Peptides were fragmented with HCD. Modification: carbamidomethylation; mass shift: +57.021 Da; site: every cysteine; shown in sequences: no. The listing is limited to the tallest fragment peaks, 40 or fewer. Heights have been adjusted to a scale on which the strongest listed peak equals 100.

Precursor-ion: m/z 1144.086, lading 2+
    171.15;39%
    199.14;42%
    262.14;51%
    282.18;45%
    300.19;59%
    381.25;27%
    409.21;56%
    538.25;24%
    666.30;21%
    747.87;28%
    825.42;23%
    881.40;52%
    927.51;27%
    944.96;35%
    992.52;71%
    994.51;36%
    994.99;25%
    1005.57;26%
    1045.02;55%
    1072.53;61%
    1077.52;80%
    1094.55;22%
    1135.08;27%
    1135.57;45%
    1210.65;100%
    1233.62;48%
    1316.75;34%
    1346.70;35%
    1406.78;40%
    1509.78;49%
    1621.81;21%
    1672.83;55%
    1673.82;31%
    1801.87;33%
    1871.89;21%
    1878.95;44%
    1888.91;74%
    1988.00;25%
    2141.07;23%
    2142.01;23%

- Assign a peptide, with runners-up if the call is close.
  VVTVSEYYLRPVSQQEFDK - confident, 99%

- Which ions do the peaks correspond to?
  171.15 → a2
199.14 → b2
262.14 → y2
282.18 → b3-H2O
300.19 → b3
381.25 → b4-H2O
409.21 → y3
538.25 → y4
666.30 → y5
881.40 → y7
944.96 → y15²⁺
1045.02 → y17²⁺
1077.52 → y9
1094.55 → y18²⁺
1135.08 → precursor-H2O²⁺
1135.57 → precursor-NH3²⁺
1210.65 → b10
1233.62 → y10
1346.70 → y11
1406.78 → b12
1509.78 → y12
1672.83 → y13
1801.87 → y14
1871.89 → y15-NH3
1878.95 → b16
1888.91 → y15
1988.00 → y16
2141.07 → b18